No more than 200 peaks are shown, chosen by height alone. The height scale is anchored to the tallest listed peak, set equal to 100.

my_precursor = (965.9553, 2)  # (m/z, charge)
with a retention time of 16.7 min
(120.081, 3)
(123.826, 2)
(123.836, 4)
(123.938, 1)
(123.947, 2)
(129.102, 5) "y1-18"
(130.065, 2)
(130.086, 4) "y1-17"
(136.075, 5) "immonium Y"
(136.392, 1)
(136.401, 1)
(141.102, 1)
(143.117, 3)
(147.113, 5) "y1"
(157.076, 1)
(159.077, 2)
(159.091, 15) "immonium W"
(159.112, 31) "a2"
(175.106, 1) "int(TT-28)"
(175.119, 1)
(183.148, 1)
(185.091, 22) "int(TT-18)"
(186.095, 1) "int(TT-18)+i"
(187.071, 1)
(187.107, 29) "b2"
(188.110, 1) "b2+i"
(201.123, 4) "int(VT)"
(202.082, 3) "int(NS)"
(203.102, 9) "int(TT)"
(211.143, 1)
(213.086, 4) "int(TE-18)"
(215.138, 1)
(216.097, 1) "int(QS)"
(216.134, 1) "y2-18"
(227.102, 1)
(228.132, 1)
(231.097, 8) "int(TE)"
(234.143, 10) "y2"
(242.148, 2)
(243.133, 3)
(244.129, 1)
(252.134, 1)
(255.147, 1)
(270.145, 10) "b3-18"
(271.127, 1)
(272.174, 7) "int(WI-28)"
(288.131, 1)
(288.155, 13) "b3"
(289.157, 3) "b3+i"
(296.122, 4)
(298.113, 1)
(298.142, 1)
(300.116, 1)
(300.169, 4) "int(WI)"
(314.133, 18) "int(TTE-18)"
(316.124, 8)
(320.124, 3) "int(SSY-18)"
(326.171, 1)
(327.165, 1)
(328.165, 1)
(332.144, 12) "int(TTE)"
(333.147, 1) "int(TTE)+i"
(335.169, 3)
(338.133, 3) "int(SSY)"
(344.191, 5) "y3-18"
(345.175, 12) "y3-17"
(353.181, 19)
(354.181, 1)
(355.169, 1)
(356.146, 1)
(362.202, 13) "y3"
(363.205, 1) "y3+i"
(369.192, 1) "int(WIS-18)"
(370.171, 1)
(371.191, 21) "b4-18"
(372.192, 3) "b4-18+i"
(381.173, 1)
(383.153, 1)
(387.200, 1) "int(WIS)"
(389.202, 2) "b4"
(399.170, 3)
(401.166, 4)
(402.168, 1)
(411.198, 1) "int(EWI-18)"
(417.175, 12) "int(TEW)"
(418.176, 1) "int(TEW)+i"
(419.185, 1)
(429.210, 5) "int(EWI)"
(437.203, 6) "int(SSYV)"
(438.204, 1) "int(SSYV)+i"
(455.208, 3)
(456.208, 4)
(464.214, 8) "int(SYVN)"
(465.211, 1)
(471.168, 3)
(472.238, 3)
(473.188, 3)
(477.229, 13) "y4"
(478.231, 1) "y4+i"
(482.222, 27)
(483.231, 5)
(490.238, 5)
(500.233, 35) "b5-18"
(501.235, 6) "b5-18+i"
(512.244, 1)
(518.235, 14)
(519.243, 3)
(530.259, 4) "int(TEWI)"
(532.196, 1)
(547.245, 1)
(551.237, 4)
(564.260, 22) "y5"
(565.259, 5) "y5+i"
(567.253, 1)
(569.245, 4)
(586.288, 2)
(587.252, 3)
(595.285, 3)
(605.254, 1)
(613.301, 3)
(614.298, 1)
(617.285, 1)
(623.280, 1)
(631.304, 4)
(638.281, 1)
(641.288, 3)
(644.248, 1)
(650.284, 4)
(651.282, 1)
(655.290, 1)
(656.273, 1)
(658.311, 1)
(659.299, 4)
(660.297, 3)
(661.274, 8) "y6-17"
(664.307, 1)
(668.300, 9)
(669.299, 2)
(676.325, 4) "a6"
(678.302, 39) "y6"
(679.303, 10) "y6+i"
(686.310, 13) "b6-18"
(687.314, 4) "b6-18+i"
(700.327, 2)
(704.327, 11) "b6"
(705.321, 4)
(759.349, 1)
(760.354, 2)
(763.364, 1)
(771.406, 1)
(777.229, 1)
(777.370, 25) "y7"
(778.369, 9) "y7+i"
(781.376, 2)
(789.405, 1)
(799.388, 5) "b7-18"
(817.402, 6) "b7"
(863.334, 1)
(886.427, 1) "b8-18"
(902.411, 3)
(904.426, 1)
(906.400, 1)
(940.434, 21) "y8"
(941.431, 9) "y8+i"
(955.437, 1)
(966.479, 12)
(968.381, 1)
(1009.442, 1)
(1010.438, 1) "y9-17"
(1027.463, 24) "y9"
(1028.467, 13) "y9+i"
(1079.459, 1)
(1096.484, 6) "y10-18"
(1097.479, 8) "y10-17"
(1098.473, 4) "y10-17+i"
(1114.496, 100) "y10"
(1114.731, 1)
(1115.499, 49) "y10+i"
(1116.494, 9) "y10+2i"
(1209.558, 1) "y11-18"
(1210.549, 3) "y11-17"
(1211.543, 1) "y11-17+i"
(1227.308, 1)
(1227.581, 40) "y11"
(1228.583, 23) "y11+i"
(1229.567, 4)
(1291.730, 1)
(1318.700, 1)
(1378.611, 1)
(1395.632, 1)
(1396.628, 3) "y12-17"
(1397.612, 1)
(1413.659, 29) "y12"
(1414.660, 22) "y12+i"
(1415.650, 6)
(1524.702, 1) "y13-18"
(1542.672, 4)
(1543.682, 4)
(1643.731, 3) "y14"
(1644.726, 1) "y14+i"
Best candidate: SVTTEWISSYVNSDQSK
Confidence: 99%
Calculated monoisotopic mass: 1929.8956 Da
Intensity explained: 76%
Bond coverage: 15 of 16
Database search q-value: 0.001
Precursor neutral mass: 1929.896 Da
Order not shown by the fragments: S1-V2

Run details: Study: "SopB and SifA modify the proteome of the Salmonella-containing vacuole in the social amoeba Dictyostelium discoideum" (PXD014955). Organisms in this study: Dictyostelium discoideum and Salmonella enterica subsp. enterica serovar Typhimurium str. 14028S. Peptides were produced with trypsin as the protease. The instrument was Q Exactive, and the fragmentation method was HCD.